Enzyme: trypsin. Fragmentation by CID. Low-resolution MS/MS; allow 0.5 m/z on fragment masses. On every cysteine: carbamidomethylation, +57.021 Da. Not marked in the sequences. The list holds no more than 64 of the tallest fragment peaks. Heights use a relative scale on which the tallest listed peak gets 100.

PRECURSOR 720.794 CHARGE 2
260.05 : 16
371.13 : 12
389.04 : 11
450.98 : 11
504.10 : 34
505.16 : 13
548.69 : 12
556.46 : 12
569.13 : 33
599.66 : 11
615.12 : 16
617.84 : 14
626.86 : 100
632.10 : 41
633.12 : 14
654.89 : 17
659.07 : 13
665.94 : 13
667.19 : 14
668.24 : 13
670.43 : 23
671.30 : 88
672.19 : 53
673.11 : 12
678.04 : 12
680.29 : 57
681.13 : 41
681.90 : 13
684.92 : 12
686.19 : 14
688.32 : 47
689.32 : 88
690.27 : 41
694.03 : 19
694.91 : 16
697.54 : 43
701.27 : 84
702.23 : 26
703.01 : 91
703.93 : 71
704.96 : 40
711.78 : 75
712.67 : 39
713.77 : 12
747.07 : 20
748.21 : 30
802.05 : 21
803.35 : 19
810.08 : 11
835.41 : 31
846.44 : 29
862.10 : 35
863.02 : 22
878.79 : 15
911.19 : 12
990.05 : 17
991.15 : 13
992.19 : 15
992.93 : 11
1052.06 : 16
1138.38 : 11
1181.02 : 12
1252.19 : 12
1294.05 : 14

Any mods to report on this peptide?
Yes, the peptide has oxidation on M4.

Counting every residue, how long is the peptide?
13 amino acid residues.

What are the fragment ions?
626.86 (y11²⁺), 711.78 (precursor-H2O²⁺), 632.10 (y6), 862.10 (y8), 504.10 (y4), 569.13 (y10²⁺), 670.43 (y12²⁺), 863.02 (y8 13C), 747.07 (y7), 694.03 (b6), 990.05 (y9), 615.12 (y6-NH3), 260.05 (y2), 1052.06 (b10), 633.12 (y6 13C), 991.15 (y9 13C), 505.16 (y4 13C), 371.13 (y3-H2O), 1252.19 (y11), 389.04 (y3), 450.98 (b4)

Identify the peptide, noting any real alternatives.
TSDM[Oxidation]QDDGADEIK
Match confidence: 99%

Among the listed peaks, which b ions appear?
b4, b6 and b10.

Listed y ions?
y2, y3, y4, y6, y7, y8, y9, y10, y11 and y12.

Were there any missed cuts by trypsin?
Missed sites: 0.

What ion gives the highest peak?
That peak, m/z 626.86, is y11²⁺: the last 11 residues (DMQDDGADEIK), charge 2+.